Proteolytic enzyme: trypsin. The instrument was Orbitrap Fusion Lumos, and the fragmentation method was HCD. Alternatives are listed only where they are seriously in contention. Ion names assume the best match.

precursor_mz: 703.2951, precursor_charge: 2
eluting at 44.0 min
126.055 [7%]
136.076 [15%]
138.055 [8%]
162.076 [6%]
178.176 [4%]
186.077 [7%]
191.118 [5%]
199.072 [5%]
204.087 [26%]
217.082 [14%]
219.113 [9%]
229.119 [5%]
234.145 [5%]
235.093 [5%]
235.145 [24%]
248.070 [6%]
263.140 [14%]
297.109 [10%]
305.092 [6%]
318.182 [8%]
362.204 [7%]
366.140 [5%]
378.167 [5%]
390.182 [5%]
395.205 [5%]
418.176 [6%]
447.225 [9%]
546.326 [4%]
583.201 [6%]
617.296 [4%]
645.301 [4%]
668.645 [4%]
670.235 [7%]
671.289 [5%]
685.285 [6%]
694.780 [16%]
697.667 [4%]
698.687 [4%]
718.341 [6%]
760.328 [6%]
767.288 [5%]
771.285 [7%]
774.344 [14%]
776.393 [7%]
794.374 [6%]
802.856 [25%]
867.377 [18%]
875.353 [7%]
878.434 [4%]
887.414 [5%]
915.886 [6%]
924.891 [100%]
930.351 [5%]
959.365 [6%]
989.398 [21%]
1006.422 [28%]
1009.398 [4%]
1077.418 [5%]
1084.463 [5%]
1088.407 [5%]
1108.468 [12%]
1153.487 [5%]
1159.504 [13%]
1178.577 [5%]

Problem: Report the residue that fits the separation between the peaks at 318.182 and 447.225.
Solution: Peak-to-peak difference 129.043; matches glutamate (E), residue mass 129.043.

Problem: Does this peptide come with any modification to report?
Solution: Affirmative: carbamidomethylation on C9.

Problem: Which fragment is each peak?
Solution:
235.093 → y2 +ES
583.201 → y5 +C(+57.02)TS
670.235 → y6 +S
771.285 → y7 +T
959.365 → y9 +ST
1088.407 → y10 +E
219.113 → b2 +AF
318.182 → b3 +V
447.225 → b4 +E
1084.463 → b10
217.082 → y2-18
617.296 → b6-18
718.341 → b7-18
1153.487 → b11-18
191.118 → a2
694.780 → p-17(2+)

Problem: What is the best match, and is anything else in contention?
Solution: AFVESTTSC(+57.02)TSES (99%)